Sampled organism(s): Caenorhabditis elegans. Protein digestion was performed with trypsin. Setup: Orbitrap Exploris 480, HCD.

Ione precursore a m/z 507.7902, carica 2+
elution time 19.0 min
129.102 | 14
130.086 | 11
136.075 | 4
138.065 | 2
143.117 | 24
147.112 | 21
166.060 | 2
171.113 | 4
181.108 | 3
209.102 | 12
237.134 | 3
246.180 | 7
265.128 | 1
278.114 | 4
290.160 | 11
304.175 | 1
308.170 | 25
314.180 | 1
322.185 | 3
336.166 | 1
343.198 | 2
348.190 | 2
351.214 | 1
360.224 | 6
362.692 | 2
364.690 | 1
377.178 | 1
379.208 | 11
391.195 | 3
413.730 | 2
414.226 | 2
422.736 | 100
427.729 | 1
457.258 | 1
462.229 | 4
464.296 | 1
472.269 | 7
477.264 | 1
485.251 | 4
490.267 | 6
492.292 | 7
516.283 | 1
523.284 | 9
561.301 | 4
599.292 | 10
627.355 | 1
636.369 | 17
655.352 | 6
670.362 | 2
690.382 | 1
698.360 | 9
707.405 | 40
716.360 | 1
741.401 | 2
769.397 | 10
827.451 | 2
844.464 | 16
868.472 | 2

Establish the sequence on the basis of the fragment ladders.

For the precursor at m/z 507.7902 in charge state 2+, the neutral mass is 1013.566 Da.

With water plus a proton (19.018) as the starting point, the y ladder from the C-terminus reads:
y1 147.112: +128.094 = K
y2 246.180: +99.068 = V
y3 360.224: +114.044 = N
y4 523.284: +163.060 = Y
y5 636.369: +113.085 = L/I
y6 707.405: +71.036 = A
y7 844.464: +137.059 = H
Mass difference, last y ion to MH+: 170.11 = a mass that would fit A + V, or G + L/I

b ladder from the N-terminus, baseline proton = 1.007:
b2 171.113: +170.106 = a mass that would fit A + V, or G + L/I
b3 308.170: +137.057 = H
b4 379.208: +71.038 = A
b5 492.292: +113.084 = L/I
b6 655.352: +163.060 = Y
b7 769.397: +114.045 = N
b8 868.472: +99.075 = V
Beyond the last b ion, up to the whole peptide (MH+, less water): 128.09 = K

These singly charged ions give only part of the sequence: {170.106}HALYNVK. Any L could be I.

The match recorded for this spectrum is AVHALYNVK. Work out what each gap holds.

170.106: AV, 170.106 by calculation
Peptide mass: 1013.566 Da (calculated).

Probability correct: 0.99
Marked peaks:
422.74,y7^2
707.41,y6
308.17,b3
143.12,a2
147.11,y1
636.37,y5
844.46,y7
129.10,y1-18
209.10,internal-HA
130.09,y1-17
290.16,b3-18
379.21,b4
769.40,b7
523.28,y4
246.18,y2
492.29,b5
472.27,y8^2
655.35,b6
490.27,internal-LYNV
360.22,y3
278.11,internal-YN
171.11,b2
136.08,imm(Y)
485.25,internal-HALY
462.23,internal-ALYN
181.11,internal-HA-28
322.19,internal-HAL
237.13,internal-VH
391.20,internal-LYN
414.23,y7-17^2
868.47,b8
343.20,y3-17
741.40,a7
348.19,internal-ALY
464.30,a5
627.36,a6
690.38,y6-17
351.21,a4
377.18,internal-YNV